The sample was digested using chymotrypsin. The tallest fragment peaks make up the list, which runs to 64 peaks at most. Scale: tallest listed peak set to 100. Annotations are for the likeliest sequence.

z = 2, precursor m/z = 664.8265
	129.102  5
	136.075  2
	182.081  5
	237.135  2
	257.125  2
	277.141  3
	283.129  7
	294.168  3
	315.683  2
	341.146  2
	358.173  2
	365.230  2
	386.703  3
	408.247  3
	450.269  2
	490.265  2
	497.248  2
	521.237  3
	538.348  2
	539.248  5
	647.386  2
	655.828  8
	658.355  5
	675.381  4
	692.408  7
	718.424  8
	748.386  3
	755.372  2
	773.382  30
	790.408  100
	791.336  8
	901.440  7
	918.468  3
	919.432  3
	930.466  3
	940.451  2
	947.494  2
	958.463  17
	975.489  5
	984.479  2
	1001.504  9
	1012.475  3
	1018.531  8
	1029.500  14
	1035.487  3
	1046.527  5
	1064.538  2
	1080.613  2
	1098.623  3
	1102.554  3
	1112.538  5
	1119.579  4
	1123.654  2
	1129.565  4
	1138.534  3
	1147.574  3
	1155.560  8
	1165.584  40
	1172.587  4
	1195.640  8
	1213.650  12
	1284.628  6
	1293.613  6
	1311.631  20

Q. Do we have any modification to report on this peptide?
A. No reportable modification.

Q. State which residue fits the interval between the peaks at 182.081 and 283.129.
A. The residue mass of threonine (T) is 101.048, which matches the gap of 101.048.

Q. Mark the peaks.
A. 182.081 = y1, 283.129 = y2, 539.248 = y5, 1035.487 = y10, 294.168 = b2, 450.269 = b3, 675.381 = b6, 790.408 = b7, 918.468 = b8, 975.489 = b9, 1046.527 = b10, 1147.574 = b11, 521.237 = y5-H2O, 277.141 = b2-NH3, 490.265 = b4-NH3, 658.355 = b6-NH3, 773.382 = b7-NH3, 386.703 = b7-H2O++, 901.440 = b8-NH3, 958.463 = b9-NH3, 1029.500 = b10-NH3, 1129.565 = b11-H2O, 647.386 = a6, 947.494 = a9, 1018.531 = a10, 1119.579 = a11, 655.828 = parent-H2O++, 257.125 = int. QGA, 341.146 = int. GPAD, 358.173 = int. QGAT, 136.075 = immonium Y

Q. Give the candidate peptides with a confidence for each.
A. HRRGPADQGATY 99%

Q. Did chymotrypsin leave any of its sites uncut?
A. No missed cleavages.

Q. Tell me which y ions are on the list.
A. y1, y2, y5 and y10.